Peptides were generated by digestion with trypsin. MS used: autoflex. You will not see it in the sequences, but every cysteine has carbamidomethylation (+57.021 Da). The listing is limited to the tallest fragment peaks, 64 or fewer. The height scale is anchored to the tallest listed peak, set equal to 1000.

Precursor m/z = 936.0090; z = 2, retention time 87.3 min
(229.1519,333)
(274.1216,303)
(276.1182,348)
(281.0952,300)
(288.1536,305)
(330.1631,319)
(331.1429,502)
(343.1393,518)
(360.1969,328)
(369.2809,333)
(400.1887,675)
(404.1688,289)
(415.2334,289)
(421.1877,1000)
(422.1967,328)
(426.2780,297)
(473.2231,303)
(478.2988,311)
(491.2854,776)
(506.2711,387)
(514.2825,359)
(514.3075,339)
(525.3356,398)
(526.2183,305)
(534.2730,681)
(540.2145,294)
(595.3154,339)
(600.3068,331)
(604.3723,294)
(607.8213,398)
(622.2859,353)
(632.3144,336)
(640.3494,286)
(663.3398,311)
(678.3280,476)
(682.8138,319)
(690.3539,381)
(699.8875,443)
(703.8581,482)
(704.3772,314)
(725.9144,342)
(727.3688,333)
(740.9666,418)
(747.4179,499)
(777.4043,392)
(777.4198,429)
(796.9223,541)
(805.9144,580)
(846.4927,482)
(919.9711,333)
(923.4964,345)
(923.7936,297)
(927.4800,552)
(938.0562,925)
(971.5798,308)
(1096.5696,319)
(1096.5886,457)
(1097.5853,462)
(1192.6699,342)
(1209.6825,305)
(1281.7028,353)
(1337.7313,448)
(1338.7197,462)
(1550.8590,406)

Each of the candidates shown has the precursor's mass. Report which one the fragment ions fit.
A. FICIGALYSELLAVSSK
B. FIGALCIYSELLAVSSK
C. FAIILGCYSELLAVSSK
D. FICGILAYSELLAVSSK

Answer: A, FICIGALYSELLAVSSK. b and y ions matched: 11 for A, 8 for B, 5 for C and 9 for D.

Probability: 99%
What each peak is:
- internal SEL, 330.1631
- internal CIG, 331.1429
- y8-NH3++, 415.2334
- b3, 421.1877
- y5, 491.2854
- b4, 534.2730
- y6, 604.3723
- y14++, 725.9144
- y15-H2O++, 796.9223
- y15++, 805.9144
- y8, 846.4927
- precursor-NH3++, 927.4800
- y10, 1096.5886
- y10 M+1, 1097.5853
- y11, 1209.6825
- y13, 1337.7313
- b14, 1550.8590